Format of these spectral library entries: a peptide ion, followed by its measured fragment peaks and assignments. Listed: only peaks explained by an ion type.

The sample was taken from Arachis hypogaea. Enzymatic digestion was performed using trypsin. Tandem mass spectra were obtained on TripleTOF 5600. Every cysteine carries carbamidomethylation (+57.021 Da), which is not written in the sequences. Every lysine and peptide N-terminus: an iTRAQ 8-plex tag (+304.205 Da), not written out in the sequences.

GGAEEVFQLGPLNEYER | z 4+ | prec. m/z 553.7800
'136.075' '1000' "Y immonium"; '175.118' '340' "y1"; '305.208' '424' "whole tag"; '362.223' '320' "b1"; '419.253' '370' "b2"; '467.223' '339' "y3"; '490.296' '311' "b3"; '591.334' '281' "a4"; '596.251' '140' "y4"; '619.346' '487' "b4";
'693.293' '140' "y5-NH3"; '710.298' '255' "y5"; '748.360' '709' "b5"; '847.439' '311' "b6"; '853.428' '252' "y14-NH3++"; '920.457' '169' "y7"; '977.475' '346' "y8"; '994.543' '147' "b7"; '1090.592' '419' "y9"
How sure: near certain

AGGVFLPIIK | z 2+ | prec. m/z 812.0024
'305.210' '56' "whole tag"; '376.247' '108' "b1"; '433.254' '41' "b2"; '451.310' '190' "y1"; '490.288' '51' "b3"; '561.369' '47' "a4"; '564.393' '46' "y2"; '589.365' '156' "b4"; '736.437' '180' "b5"; '774.518' '92' "y4";
'849.524' '126' "b6"; '1059.661' '46' "b8"; '1060.647' '37' "b8 iso1"; '1623.036' '1000' "precursor"
How sure: near certain

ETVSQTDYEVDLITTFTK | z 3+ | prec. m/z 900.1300
'136.076' '1000' "Y immonium"; '201.125' '111' "int. TV"; '229.119' '100' "int. EV"; '251.103' '196' "int. DY-CO"; '279.099' '103' "int. DY"; '293.115' '271' "int. YE"; '432.167' '99' "int. SQTD"; '434.253' '867' "b1"; '451.317' '556' "y1"; '509.193' '98' "int. TDYE";
'517.290' '260' "b2-H2O"; '535.310' '242' "b2"; '552.364' '875' "y2"; '606.373' '167' "a3"; '616.352' '182' "b3-H2O"; '634.374' '811' "b3"; '699.425' '448' "y3"; '721.400' '237' "b4"; '800.490' '191' "y4"; '849.470' '283' "b5";
'932.495' '106' "b6-H2O"; '950.499' '239' "b6"; '1047.521' '121' "b7-H2O"; '1065.529' '805' "b7"; '1066.515' '270' "b7 iso1"; '1228.597' '310' "b8"; '1357.633' '415' "b9"; '1456.721' '115' "b10"
How sure: near certain

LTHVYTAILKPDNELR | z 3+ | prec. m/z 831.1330
'110.073' '277' "H immonium"; '136.078' '88' "Y immonium"; '175.120' '239' "y1"; '237.134' '94' "int. HV"; '239.113' '176' "int. TH"; '288.203' '337' "y2"; '305.213' '198' "whole tag"; '338.185' '163' "int. THV"; '390.300' '83' "a1"; '418.294' '463' "b1";
'501.289' '295' "b6-H2O++"; '501.332' '183' "b2-H2O"; '519.339' '239' "b2"; '531.295' '495' "y4"; '545.801' '287' "b7++"; '628.402' '184' "a3"; '656.401' '212' "b3"; '743.366' '1000' "y6"; '755.464' '191' "b4"; '918.531' '93' "b5";
'1072.568' '127' "b7-H2O"; '1090.632' '96' "b7"; '1094.133' '96' "b14-NH3++"; '1175.687' '113' "y7"; '1288.775' '166' "y8"; '1749.071' '121' "b10"
How sure: near certain

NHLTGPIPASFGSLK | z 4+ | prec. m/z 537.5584
'110.071' '153' "H immonium"; '141.102' '160' "int. PA-CO"; '169.096' '85' "int. PA"; '205.096' '65' "int. FG"; '238.117' '258' "int. TGP-H2O"; '256.129' '271' "int. TGP"; '305.213' '78' "whole tag"; '419.263' '203' "y5-H2O++"; '451.315' '1000' "y1"; '528.321' '55' "a2";
'556.310' '536' "b2"; '564.391' '124' "y2"; '651.431' '103' "y3"; '669.390' '203' "b3"; '708.453' '244' "y4"; '752.443' '91' "b4-H2O"; '770.447' '69' "b4"; '783.429' '124' "b13-H2O++"; '809.461' '63' "b5-H2O"; '827.462' '310' "b5";
'924.515' '391' "b6"; '1009.611' '91' "a7"; '1019.601' '59' "b7-H2O"; '1037.602' '480' "b7"; '1205.672' '88' "b9"; '1274.721' '111' "b10-H2O"
How sure: near certain